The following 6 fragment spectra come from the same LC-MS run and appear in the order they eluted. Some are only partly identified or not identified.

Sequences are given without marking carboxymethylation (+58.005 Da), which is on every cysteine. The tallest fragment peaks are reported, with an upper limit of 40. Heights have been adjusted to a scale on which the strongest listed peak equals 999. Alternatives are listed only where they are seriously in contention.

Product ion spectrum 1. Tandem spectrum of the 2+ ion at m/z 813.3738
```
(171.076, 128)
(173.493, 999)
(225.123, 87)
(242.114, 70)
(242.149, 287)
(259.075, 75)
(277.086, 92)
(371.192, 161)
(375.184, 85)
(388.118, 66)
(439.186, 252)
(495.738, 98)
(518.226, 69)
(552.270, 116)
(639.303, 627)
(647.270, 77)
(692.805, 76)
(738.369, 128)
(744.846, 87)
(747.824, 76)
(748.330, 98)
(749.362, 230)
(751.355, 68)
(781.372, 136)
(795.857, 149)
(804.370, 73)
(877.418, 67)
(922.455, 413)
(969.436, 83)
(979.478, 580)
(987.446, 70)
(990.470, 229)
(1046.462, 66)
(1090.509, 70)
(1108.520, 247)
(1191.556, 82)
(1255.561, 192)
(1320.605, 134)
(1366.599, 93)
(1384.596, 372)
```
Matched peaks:
- 439.186: y3
- 552.270: y4
- 639.303: y5
- 738.369: y6
- 922.455: y8
- 979.478: y9
- 1108.520: y10
- 1255.561: y11
- 1384.596: y12
- 692.805: y12^2
- 242.149: b2
- 371.192: b3
- 518.226: b4
- 647.270: b5
- 987.446: b9
- 1090.509: y10-H2O
- 1191.556: y11-CH4SO
- 1320.605: y12-CH4SO
- 1366.599: y12-H2O
- 747.824: y13-H2O^2
- 225.123: b2-NH3
- 969.436: b9-H2O
- 781.372: prec-CH4SO^2
- 804.370: prec-H2O^2
- 242.114: internal-GPS
- 259.075: internal-EM(+15.99)-H2O
- 277.086: internal-EM(+15.99)
- 748.330: y13-H2O^2 isotope
Assignment: LQEM(+15.99)EGPSVSIM(+31.99)EK (strong, 90%)

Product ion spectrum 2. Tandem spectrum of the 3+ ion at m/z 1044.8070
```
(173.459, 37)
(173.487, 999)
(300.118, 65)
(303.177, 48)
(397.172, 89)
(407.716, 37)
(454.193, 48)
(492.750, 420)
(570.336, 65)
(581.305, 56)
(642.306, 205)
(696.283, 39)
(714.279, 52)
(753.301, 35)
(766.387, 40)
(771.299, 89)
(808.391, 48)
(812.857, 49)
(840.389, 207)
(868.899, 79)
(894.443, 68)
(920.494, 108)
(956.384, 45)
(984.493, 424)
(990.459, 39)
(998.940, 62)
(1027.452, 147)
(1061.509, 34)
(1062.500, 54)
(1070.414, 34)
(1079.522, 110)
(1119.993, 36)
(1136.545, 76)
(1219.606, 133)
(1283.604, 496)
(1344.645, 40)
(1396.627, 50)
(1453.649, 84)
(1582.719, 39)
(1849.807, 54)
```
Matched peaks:
- 303.177: y3
- 570.336: y6
- 407.716: y8^2
- 984.493: y10
- 492.750: y10^2
- 1283.604: y13
- 642.306: y13^2
- 1582.719: y16
- 840.389: y17^2
- 868.899: y18^2
- 998.940: y20^2
- 1027.452: y21^2
- 1119.993: y24^2
- 581.305: b6
- 766.387: b8
- 894.443: b9
- 1079.522: b12
- 1136.545: b13
- 1396.627: b15
- 1453.649: b16
- 1849.807: b20
- 920.494: y10-CH4SO
- 1219.606: y13-CH4SO
- 808.391: y17-CH4SO^2
- 1061.509: b12-H2O
- 1062.500: b12-NH3
- 300.118: internal-P(+15.99)GE
- 397.172: internal-PP(+15.99)GE
Assignment: GPQGLQGQQGGAGP(+15.99)M(+15.99)GPP(+15.99)GEP(+15.99)GEP(+15.99)GPM(+15.99)GPIGAR (very weak, 30%) or GPQGLQGQQGGAGP(+15.99)M(+15.99)GPP(+15.99)GEP(+15.99)GEP(+15.99)GP(+15.99)MGPIGAR (very weak, 5%)

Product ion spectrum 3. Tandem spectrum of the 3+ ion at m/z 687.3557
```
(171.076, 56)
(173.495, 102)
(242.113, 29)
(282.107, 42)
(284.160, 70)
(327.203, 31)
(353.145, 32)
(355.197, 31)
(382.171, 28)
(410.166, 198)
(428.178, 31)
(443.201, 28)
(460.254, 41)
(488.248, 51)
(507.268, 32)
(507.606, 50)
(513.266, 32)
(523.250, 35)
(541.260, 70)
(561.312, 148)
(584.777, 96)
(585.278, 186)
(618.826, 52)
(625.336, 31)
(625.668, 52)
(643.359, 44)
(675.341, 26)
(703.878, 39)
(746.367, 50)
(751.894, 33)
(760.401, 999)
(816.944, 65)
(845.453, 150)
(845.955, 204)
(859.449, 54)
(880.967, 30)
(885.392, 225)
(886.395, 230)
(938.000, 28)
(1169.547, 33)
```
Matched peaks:
- 561.312: y12^2
- 618.826: y13^2
- 703.878: y15^2
- 760.401: y16^2
- 816.944: y17^2
- 845.453: y18^2
- 880.967: y19^2
- 625.336: y20^3
- 428.178: b5
- 541.260: b6
- 751.894: y16-NH3^2
- 282.107: b3-H2O
- 353.145: b4-H2O
- 410.166: b5-H2O
- 523.250: b6-H2O
- 513.266: a6
- 171.076: internal-GP(+15.99)
- 242.113: internal-GP(+15.99)A
- 284.160: internal-GLP(+15.99)
- 355.197: internal-P(+15.99)AGL
- 625.668: y20^3 isotope
- 845.955: y18^2 isotope
Assignment: EGP(+15.99)AGLP(+15.99)GIDGRP(+15.99)GPIGPAGAR (very weak, 35%)

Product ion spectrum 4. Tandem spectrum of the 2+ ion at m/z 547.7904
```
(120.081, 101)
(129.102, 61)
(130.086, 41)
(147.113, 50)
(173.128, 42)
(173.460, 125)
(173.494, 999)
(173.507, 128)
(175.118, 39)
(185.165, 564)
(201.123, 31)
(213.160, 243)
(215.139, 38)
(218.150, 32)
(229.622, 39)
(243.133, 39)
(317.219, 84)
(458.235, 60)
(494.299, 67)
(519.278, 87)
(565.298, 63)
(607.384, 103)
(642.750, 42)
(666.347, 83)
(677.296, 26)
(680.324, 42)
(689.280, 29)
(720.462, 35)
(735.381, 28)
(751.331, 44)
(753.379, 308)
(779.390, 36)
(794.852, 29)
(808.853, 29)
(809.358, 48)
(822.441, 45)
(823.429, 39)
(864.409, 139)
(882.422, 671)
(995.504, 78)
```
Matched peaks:
- 147.113: y1
- 317.219: y3
- 519.278: y5
- 666.347: y6
- 753.379: y7
- 882.422: y8
- 995.504: y9
- 213.160: b2
- 129.102: y1-H2O
- 130.086: y1-NH3
- 864.409: y8-H2O
- 185.165: a2
- 215.139: internal-LQ(+0.98)-CO
- 243.133: internal-LQ(+0.98)
- 120.081: imm(F)
Assignment: VLQ(+0.98)SFSDGLK (very strong, 99%)

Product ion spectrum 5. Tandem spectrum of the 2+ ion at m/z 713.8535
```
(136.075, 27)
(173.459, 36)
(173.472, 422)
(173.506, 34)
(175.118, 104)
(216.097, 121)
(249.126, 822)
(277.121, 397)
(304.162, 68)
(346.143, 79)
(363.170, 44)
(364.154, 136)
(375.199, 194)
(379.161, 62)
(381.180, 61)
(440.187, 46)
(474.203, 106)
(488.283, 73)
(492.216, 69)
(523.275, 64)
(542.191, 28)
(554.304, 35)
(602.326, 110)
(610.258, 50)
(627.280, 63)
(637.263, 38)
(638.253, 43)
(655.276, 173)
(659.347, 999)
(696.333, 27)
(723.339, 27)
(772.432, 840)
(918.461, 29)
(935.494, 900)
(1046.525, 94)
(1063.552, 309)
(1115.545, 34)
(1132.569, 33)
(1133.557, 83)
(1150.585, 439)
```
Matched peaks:
- 175.118: y1
- 304.162: y2
- 375.199: y3
- 488.283: y4
- 602.326: y5
- 659.347: y6
- 772.432: y7
- 935.494: y8
- 1063.552: y9
- 1150.585: y10
- 277.121: b2
- 364.154: b3
- 492.216: b4
- 655.276: b5
- 918.461: y8-NH3
- 1046.525: y9-NH3
- 523.275: y9-H2O^2
- 1132.569: y10-H2O
- 1133.557: y10-NH3
- 346.143: b3-H2O
- 474.203: b4-H2O
- 637.263: b5-H2O
- 638.253: b5-NH3
- 249.126: a2
- 627.280: a5
- 216.097: internal-SQ
- 379.161: internal-SQY
- 136.075: imm(Y)
Assignment: M(+31.99)LSQYLGNIAER (strong, 85%)

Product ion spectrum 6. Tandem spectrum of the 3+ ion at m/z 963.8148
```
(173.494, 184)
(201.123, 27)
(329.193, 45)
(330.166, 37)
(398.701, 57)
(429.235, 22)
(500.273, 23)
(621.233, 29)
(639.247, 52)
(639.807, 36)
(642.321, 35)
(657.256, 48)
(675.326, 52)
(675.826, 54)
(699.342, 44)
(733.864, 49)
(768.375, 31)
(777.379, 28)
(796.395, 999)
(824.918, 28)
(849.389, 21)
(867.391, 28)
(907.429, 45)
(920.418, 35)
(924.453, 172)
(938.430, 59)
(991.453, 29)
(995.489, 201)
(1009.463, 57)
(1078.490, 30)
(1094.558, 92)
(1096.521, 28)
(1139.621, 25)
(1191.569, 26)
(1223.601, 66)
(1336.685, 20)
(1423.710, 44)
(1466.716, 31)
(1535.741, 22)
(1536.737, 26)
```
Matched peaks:
- 329.193: y3
- 642.321: y6
- 699.342: y7
- 796.395: y8
- 398.701: y8^2
- 924.453: y9
- 995.489: y10
- 1094.558: y11
- 1223.601: y12
- 1336.685: y13
- 1423.710: y14
- 657.256: b6
- 867.391: b8
- 938.430: b9
- 1009.463: b10
- 1466.716: b15
- 907.429: y9-NH3
- 639.247: b6-H2O
- 920.418: b9-H2O
- 991.453: b10-H2O
- 1078.490: b11-H2O
- 1191.569: b12-H2O
- 1535.741: b16-H2O
- 201.123: internal-SI
- 330.166: internal-SLE
- 429.235: internal-VSLE
- 1536.737: b16-H2O isotope
Assignment: ATFSSM(+31.99)PLAASISAVSLEVAQPGPSEGPR (strong, 85%)

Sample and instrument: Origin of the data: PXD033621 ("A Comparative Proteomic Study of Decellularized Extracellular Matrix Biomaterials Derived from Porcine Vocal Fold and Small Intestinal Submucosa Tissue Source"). Sample: Sus scrofa. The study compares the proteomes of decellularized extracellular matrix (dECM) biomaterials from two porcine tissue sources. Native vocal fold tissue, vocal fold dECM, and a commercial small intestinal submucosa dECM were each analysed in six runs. Conditions of this sample: material: small intestinal submucosa; treatment: decellularized (commercial). Peptides were produced with trypsin as the protease. Mass spectrometer: Orbitrap Fusion.